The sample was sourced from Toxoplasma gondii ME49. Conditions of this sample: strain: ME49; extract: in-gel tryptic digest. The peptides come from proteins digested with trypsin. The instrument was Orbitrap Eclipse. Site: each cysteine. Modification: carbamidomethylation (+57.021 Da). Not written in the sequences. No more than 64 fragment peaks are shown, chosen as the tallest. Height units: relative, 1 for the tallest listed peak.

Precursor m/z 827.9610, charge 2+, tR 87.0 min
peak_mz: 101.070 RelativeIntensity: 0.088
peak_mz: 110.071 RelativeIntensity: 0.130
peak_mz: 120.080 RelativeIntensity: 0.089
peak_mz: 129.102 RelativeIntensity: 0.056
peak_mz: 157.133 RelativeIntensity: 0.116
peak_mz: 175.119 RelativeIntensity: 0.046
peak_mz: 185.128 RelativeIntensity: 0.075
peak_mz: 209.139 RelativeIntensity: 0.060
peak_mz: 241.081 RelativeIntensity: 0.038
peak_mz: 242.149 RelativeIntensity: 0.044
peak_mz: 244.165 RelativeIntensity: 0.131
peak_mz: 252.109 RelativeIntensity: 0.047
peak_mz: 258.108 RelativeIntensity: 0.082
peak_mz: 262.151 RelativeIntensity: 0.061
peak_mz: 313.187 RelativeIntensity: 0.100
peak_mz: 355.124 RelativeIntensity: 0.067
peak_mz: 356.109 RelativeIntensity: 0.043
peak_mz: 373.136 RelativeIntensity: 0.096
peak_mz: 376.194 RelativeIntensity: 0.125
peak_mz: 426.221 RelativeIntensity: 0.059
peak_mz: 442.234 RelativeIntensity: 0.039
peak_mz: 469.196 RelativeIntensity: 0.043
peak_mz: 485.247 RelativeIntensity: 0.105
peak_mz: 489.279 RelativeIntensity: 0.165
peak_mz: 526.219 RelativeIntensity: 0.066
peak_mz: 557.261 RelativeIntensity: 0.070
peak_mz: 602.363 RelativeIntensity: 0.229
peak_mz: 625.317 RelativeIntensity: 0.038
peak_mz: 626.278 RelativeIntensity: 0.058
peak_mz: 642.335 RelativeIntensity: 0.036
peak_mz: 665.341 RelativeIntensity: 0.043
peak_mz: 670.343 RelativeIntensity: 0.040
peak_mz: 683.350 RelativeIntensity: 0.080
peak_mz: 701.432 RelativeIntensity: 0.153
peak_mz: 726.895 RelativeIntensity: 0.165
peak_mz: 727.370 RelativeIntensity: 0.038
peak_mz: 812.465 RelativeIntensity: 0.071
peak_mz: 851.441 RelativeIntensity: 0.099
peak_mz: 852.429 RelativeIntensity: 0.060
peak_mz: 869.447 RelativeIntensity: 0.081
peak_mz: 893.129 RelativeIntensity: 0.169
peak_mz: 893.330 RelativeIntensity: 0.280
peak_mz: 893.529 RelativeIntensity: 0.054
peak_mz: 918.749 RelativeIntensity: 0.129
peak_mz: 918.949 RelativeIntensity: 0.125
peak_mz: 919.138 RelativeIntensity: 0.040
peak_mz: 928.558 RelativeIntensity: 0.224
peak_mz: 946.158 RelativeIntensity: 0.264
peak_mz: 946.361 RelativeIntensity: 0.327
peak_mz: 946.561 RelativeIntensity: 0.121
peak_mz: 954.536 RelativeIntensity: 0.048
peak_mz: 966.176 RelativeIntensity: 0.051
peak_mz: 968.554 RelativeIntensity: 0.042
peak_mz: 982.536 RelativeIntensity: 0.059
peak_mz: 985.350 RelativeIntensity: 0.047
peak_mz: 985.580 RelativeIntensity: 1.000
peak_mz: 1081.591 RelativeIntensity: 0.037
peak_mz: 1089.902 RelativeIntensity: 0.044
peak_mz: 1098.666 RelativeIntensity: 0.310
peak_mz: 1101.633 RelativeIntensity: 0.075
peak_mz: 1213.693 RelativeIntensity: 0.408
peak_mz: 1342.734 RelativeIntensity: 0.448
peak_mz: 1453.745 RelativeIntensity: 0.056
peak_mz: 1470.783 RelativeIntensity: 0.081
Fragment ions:
985.580: y9
1342.734: y12
1213.693: y11
1098.666: y10
602.363: y5
928.558: y8
489.279: y4
726.895: y13-H2O^2
701.432: y6
376.194: y3
157.133: a2
313.187: b3
373.136: QED internal
101.070: Q immonium
258.108: QE internal
1470.783: y13
185.128: b2
812.465: y7-NH3
557.261: b5
355.124: QED-H2O internal
262.151: y2
175.119: y1
242.149: LQ internal
968.554: y9-NH3
670.343: b6
442.234: b4
727.370: b7
Possible identities:
1. ALQEDLGVQVLLNSR (99%)
Chemical formula: C71H123N21O24; Monoisotopic mass: 1653.9050 Da; Matched intensity: 57%; Bonds covered: 12 of 14; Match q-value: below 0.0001; Precursor neutral mass: 1653.907 Da; Residues whose order the peaks leave open: A1-L2, V8-Q9